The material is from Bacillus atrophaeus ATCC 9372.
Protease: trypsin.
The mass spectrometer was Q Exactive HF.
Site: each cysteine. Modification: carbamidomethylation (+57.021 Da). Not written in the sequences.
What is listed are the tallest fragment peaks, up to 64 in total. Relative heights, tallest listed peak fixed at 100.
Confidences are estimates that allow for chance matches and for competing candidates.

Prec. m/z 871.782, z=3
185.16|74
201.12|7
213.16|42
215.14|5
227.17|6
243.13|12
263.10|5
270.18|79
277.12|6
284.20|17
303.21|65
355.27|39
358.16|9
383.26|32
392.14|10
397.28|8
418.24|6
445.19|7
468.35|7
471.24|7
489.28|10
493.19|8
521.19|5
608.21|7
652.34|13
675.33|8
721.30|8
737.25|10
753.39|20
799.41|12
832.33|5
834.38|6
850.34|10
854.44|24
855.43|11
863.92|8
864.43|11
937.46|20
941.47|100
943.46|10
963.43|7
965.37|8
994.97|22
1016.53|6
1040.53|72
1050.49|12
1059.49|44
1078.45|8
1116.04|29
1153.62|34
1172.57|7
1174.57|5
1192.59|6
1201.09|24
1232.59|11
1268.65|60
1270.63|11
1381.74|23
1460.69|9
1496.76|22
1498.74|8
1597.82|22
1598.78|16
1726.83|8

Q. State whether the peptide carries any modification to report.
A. No, there is none to report.

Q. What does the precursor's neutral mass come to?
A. M = (m/z − 1.00728) × 3 = 2612.324 Da.

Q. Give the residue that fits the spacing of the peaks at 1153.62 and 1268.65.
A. The spacing comes out at 115.03. That corresponds to aspartate (D), residue mass 115.03.

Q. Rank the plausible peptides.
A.
1. LVGLIEDFETDIDIVSTTYADKR (99%)

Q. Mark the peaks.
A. a_2 at 185.16; b_2 at 213.16; IE-CO internal at 215.14; LI internal at 227.17; IE internal at 243.13; DF internal at 263.10; b_3 at 270.18; FE internal at 277.12; GLI internal at 284.20; y_2 at 303.21; a_4 at 355.27; IED internal at 358.16; b_4 at 383.26; EDF internal at 392.14; y_3 at 418.24; TDID internal at 445.19; y_8(2+) at 471.24; y_4 at 489.28; DFET internal at 493.19; EDFE internal at 521.19; y_5 at 652.34; y_6 at 753.39; y_14(2+) at 799.41; y_7 at 854.44; y_15(2+) at 863.92; y_15(2+) iso1 at 864.43; y_16(2+) at 937.46; y_8 at 941.47; y_17(2+) at 994.97; b_9 at 1016.53; y_9 at 1040.53; y_18-H2O(2+) at 1050.49; y_18(2+) at 1059.49; y_19(2+) at 1116.04; y_10 at 1153.62; y_20(2+) at 1172.57; y_21-NH3(2+) at 1192.59; y_21(2+) at 1201.09; b_11 at 1232.59; y_11 at 1268.65; y_12 at 1381.74; y_13 at 1496.76; y_14 at 1597.82; y_15 at 1726.83

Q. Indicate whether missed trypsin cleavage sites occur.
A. 1, namely after K22.

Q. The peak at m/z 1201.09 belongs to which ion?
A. The ion at m/z 1201.09 is y_21(2+), corresponding to the last 21 residues (GLIEDFETDIDIVSTTYADKR), charge 2+.

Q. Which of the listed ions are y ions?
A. y2, y3, y4, y5, y6, y7, y8, y9, y10, y11, y12, y13, y14, y15, y16, y17, y18, y19, y20 and y21.

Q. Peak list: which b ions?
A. b2, b3, b4, b9 and b11.